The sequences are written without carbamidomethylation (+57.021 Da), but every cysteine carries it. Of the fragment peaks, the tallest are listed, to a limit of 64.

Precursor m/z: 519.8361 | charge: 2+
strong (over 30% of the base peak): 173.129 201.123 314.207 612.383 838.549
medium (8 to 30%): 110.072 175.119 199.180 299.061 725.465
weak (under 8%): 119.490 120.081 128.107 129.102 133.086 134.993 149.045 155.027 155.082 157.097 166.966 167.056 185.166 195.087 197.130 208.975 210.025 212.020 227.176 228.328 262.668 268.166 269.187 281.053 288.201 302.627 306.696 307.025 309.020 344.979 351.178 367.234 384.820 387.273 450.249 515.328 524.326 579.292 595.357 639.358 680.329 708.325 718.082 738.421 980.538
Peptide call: TVILPGLVAR
Match probability: 95%
Chemical formula: C48H87N13O12
Mass error: -2.0 ppm
Matched intensity: 72%
Bonds covered: 5 of 9
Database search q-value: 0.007
Source protein: Sucrose-phosphate synthase (LOC100828234, I1IMD8)
Position in protein: 1030-1039
Protein's organism: Brachypodium distachyon
Measured neutral mass: 1037.658 Da
Fragment matches:
  155.082 internal-PG
  173.129 a2
  175.119 y1
  199.180 internal-IL-CO
  201.123 b2
  227.176 internal-IL
  268.166 internal-LPG
  306.696 y6++
  314.207 b3
  367.234 internal-PGLV
  515.328 y5
  595.357 y6-NH3
  612.383 y6
  725.465 y7
  838.549 y8

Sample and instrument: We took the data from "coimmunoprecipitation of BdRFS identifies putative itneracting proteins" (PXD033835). The material is from Brachypodium distachyon. Sample details: material: leaf; health: healthy; extract: co-immunoprecipitation eluate, in-gel trypsin digest. Proteolysis: trypsin. Instrument | Q Exactive HF. Processing: isotope clusters collapsed and converted to charge 1; other peaks left as measured.